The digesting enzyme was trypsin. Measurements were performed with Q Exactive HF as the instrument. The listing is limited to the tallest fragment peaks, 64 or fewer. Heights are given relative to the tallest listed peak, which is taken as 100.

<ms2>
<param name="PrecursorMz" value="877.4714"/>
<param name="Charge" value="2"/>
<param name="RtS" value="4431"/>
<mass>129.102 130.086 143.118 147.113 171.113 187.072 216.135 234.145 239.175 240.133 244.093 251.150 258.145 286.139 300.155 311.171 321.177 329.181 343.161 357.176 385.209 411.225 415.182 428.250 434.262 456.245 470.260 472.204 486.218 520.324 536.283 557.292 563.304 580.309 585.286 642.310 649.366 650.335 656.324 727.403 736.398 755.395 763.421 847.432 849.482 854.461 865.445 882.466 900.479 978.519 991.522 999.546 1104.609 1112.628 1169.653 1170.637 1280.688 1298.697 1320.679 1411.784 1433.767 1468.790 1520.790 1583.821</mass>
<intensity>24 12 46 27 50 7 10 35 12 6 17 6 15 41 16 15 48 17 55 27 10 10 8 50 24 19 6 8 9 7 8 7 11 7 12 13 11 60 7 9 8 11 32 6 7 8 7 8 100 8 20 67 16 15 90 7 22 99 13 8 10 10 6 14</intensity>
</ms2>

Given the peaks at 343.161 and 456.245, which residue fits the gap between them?
A difference of 113.084 is observed; it matches leucine or isoleucine (L/I), residue mass 113.084.

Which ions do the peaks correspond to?
m/z 129.102: y1-H2O+
m/z 130.086: y1-NH3+
m/z 143.118: a2+
m/z 147.113: y1+
m/z 171.113: b2+
m/z 187.072: internal-AD
m/z 216.135: y2-H2O+
m/z 234.145: y2+
m/z 244.093: internal-ADG
m/z 251.150: internal-HI
m/z 258.145: a3+
m/z 286.139: b3+
m/z 300.155: internal-GIE
m/z 321.177: y3+
m/z 343.161: b4+
m/z 357.176: internal-ADGI
m/z 415.182: internal-DGIE
m/z 428.250: a5+
m/z 434.262: y4+
m/z 456.245: b5+
m/z 557.292: a6+
m/z 563.304: y5+
m/z 585.286: b6+
m/z 642.310: b7+
m/z 650.335: y6+
m/z 727.403: a8+
m/z 755.395: b8+
m/z 763.421: y7+
m/z 854.461: b9+
m/z 882.466: y8-H2O+
m/z 900.479: y8+
m/z 991.522: b10+
m/z 999.546: y9+
m/z 1104.609: b11+
m/z 1112.628: y10+
m/z 1169.653: y11+
m/z 1280.688: y12-H2O+
m/z 1298.697: y12+
m/z 1320.679: b13+
m/z 1411.784: y13+
m/z 1433.767: b14+
m/z 1468.790: y14+
m/z 1520.790: b15+
m/z 1583.821: y15+

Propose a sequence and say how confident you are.
VADGIEGLVHISELSSK
Certainty: high

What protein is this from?
30S ribosomal protein S1 (rpsA, A0ACD4B9M4, Microbacterium maritypicum), residues 315 to 331.